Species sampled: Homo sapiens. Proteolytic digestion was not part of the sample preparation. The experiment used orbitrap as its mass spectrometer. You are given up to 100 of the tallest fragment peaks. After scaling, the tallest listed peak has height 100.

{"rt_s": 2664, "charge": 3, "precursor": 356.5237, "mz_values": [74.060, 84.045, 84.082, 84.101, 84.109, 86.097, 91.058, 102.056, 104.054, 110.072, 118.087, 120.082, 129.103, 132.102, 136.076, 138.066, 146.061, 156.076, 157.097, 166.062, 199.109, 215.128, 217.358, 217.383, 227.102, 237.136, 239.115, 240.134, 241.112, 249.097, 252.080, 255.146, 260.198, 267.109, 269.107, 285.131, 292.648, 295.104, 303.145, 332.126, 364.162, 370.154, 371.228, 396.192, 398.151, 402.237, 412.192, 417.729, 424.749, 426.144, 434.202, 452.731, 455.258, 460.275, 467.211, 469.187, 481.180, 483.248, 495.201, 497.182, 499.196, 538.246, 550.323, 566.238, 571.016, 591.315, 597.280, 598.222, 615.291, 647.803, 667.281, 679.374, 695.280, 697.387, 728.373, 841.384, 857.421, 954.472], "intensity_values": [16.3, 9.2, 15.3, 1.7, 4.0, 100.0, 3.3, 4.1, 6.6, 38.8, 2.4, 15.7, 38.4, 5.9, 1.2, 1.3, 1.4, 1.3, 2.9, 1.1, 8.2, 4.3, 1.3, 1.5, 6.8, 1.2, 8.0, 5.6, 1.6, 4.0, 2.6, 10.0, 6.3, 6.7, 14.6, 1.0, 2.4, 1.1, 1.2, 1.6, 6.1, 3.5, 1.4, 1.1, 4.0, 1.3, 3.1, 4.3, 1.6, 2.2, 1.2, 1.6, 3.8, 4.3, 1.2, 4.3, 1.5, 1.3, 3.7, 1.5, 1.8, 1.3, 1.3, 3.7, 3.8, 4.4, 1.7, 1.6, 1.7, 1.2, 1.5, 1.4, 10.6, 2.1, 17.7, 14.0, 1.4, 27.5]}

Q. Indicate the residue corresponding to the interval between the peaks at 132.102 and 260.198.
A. The separation is 128.096, consistent with lysine (K) at residue mass 128.095.

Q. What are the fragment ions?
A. Imm-E-H2O at 84.045; Imm-K-NH3 at 84.082; Imm-L/I at 86.097; Imm-E at 102.056; Imm-M at 104.054; Imm-H at 110.072; y1 at 132.102; int(PE-CO) at 199.109; int(PE) at 227.102; int(EH-CO) at 239.115; int(HM-CO) at 241.112; int(EH-H2O) at 249.097; y2 at 260.198; int(EH) at 267.109; int(HM) at 269.107; int(MAE) at 332.126; int(PEH) at 364.162; y3-H2O at 371.228; int(EHM) at 398.151; y4 at 460.275; int(EHMA) at 469.187; int(PEHM) at 495.201; int(PEHMA) at 566.238; y5 at 591.315; int(PEHMAE) at 695.280; y6 at 728.373; y7 at 857.421; y8 at 954.472

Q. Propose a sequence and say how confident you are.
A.
* LPEHMAEKL (confidence 99%)

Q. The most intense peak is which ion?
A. The m/z 86.097 peak is Imm-L/I, meaning the immonium ion of leucine or isoleucine.

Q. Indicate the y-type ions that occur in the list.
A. y1, y2, y4, y5, y6, y7 and y8.

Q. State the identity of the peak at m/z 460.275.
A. mz=460.275; ion=y4; description=the last 4 residues (AEKL), charge 1+